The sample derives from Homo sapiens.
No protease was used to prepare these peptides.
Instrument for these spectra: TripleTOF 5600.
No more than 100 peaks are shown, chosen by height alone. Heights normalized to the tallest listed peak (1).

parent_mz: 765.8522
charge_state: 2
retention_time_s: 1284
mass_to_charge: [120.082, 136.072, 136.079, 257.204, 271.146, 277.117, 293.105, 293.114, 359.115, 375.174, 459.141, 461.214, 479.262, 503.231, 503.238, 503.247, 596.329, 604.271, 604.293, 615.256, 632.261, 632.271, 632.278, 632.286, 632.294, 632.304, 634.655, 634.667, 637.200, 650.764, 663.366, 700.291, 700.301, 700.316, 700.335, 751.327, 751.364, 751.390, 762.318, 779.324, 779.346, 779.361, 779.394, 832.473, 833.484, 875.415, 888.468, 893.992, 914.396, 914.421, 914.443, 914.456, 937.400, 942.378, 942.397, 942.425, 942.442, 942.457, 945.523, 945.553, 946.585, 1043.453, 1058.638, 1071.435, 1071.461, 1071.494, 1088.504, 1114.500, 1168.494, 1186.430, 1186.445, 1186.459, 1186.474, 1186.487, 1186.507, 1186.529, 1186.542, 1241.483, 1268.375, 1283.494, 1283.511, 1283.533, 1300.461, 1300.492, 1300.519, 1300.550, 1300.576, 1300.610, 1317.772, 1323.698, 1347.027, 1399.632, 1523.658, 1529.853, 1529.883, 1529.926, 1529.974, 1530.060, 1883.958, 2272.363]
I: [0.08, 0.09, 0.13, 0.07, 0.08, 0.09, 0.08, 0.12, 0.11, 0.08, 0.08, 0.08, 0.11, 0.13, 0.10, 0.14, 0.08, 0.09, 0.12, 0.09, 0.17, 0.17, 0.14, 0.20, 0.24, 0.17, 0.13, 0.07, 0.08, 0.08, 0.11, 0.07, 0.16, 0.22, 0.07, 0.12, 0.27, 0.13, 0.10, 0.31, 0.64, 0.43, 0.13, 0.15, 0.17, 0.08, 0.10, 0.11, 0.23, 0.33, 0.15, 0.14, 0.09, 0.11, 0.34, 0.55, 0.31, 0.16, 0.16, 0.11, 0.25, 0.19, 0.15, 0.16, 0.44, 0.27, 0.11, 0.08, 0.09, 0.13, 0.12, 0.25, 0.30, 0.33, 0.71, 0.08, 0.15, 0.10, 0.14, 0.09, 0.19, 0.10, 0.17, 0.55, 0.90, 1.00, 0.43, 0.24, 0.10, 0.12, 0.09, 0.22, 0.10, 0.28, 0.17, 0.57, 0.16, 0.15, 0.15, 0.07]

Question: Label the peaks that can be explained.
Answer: imm(F) 120.082, b3 375.174, b4 503.238, b5-NH3 615.256, b5 632.286, b10²⁺ 650.764, b11²⁺ 700.301, b6-NH3 762.318, b6 779.346, a7 914.421, b7 942.425, a8 1043.453, b8 1071.461, b9-H2O 1168.494, b9 1186.487, b10-NH3 1283.494, b10 1300.519

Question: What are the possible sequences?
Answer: RSMQEFYEDNVL 0.99